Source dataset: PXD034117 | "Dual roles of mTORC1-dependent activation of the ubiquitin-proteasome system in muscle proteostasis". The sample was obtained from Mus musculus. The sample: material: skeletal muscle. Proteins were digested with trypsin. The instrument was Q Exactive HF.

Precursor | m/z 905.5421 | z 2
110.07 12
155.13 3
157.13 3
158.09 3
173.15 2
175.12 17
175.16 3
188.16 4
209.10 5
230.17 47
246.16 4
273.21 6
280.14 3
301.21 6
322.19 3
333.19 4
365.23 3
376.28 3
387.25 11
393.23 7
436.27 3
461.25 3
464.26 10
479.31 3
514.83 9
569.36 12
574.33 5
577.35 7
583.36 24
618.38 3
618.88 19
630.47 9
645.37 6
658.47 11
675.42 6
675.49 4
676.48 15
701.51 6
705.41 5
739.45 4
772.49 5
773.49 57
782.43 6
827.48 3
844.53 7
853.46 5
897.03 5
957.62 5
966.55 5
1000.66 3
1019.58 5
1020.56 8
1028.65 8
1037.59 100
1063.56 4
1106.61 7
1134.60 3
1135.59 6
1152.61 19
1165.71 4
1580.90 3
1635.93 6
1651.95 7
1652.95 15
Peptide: (tmt)-AK(tmt)N(deam)ALAHALQSAR (confidence 0.99)
Formula: C73[13C]8H138N22[15N]2O22; Monoisotopic mass: 1809.0627 Da; Bonds covered: 12 of 12; Order not fixed by the main ion series: none
Ions assigned: Imm-H (110.07); y1-NH3+ (158.09); y1+ (175.12); internal-AH (209.10); whole tag (230.17); y2+ (246.16); a1+ (273.21); internal-AHA (280.14); b1+ (301.21); internal-LAH (322.19); y3+ (333.19); internal-ALAH (393.23); y4+ (461.25); b6++ (514.83); y5+ (574.33); b7++ (583.36); b8++ (618.88); a2+ (630.47); y6+ (645.37); b2+ (658.47); b9++ (675.42); b10++ (739.45); b3+ (773.49); y7+ (782.43); b4+ (844.53); y8+ (853.46); p-NH3++ (897.03); b5+ (957.62); y9+ (966.55); a6+ (1000.66); y10-H2O+ (1019.58); y10-NH3+ (1020.56); b6+ (1028.65); y10+ (1037.59); y11-H2O+ (1134.60); y11-NH3+ (1135.59); y11+ (1152.61); b7+ (1165.71)